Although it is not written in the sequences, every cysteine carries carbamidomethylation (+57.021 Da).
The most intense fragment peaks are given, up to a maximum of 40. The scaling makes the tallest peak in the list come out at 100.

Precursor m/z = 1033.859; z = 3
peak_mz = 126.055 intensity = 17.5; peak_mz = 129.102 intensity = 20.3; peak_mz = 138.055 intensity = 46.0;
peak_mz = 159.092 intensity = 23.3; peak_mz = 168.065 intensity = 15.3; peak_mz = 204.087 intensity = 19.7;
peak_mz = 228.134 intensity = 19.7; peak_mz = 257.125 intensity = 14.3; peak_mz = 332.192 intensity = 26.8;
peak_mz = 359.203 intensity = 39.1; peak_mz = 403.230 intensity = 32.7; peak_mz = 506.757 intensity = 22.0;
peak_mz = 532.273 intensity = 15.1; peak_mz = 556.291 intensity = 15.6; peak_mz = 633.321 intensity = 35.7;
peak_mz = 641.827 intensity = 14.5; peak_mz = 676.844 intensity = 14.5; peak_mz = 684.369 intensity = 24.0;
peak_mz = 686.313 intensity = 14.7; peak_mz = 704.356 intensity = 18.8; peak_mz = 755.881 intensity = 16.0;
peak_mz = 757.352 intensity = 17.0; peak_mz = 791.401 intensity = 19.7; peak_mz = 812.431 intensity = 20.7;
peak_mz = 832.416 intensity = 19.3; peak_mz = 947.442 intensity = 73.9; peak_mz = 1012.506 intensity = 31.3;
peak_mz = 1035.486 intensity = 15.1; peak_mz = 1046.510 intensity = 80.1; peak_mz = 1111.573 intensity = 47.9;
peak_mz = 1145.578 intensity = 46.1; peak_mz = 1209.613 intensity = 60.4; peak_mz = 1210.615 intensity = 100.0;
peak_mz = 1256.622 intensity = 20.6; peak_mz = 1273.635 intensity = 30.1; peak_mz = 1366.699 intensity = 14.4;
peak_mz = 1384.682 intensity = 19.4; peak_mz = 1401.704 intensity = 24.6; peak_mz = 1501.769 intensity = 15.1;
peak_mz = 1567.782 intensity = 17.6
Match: KQVEGAAQEAVTSAGTAVQQVVDQATEAGQK
Match confidence: 99%
Modifications: none | Calculated mass: 3098.5480 Da | Intensity explained: 62% | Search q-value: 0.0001 | From protein: Adiposis regulatory factor (ADIRF, A0ABI0NN42) | Position in protein: 11-41 | Species: Bos taurus | Precursor neutral mass: 3098.555 Da | Order not fixed by the main ion series: K1-A7, E9-A10, T12-V18, G29-K31
Peak identities:
peak_mz = 126.055 intensity = 17.5 ion = unknown; peak_mz = 129.102 intensity = 20.3 ion = y(1)-H2O; peak_mz = 138.055 intensity = 46.0 ion = unknown;
peak_mz = 159.092 intensity = 23.3 ion = unknown; peak_mz = 168.065 intensity = 15.3 ion = unknown; peak_mz = 204.087 intensity = 19.7 ion = unknown;
peak_mz = 228.134 intensity = 19.7 ion = internal QV; peak_mz = 257.125 intensity = 14.3 ion = internal QQ; peak_mz = 332.192 intensity = 26.8 ion = y(3);
peak_mz = 359.203 intensity = 39.1 ion = unknown; peak_mz = 403.230 intensity = 32.7 ion = y(4); peak_mz = 506.757 intensity = 22.0 ion = b(10)^2;
peak_mz = 532.273 intensity = 15.1 ion = y(5); peak_mz = 556.291 intensity = 15.6 ion = b(11)^2; peak_mz = 633.321 intensity = 35.7 ion = y(6);
peak_mz = 641.827 intensity = 14.5 ion = unknown; peak_mz = 676.844 intensity = 14.5 ion = b(14)-H2O^2; peak_mz = 684.369 intensity = 24.0 ion = b(7);
peak_mz = 686.313 intensity = 14.7 ion = unknown; peak_mz = 704.356 intensity = 18.8 ion = y(7); peak_mz = 755.881 intensity = 16.0 ion = b(16)-H2O^2;
peak_mz = 757.352 intensity = 17.0 ion = unknown; peak_mz = 791.401 intensity = 19.7 ion = b(17)-H2O^2; peak_mz = 812.431 intensity = 20.7 ion = b(8);
peak_mz = 832.416 intensity = 19.3 ion = y(8); peak_mz = 947.442 intensity = 73.9 ion = y(9); peak_mz = 1012.506 intensity = 31.3 ion = b(10);
peak_mz = 1035.486 intensity = 15.1 ion = unknown; peak_mz = 1046.510 intensity = 80.1 ion = y(10); peak_mz = 1111.573 intensity = 47.9 ion = b(11);
peak_mz = 1145.578 intensity = 46.1 ion = y(11); peak_mz = 1209.613 intensity = 60.4 ion = unknown; peak_mz = 1210.615 intensity = 100.0 ion = unknown;
peak_mz = 1256.622 intensity = 20.6 ion = y(12)-NH3; peak_mz = 1273.635 intensity = 30.1 ion = y(12); peak_mz = 1366.699 intensity = 14.4 ion = unknown;
peak_mz = 1384.682 intensity = 19.4 ion = b(28)^2; peak_mz = 1401.704 intensity = 24.6 ion = y(13); peak_mz = 1501.769 intensity = 15.1 ion = unknown;
peak_mz = 1567.782 intensity = 17.6 ion = unknown

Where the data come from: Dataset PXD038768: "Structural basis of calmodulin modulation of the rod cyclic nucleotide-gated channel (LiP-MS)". Sample species: Bos taurus. Sample details: material: rod outer segment membranes. Proteolysis was carried out with trypsin. How were the spectra acquired? On Orbitrap Exploris 480, using HCD.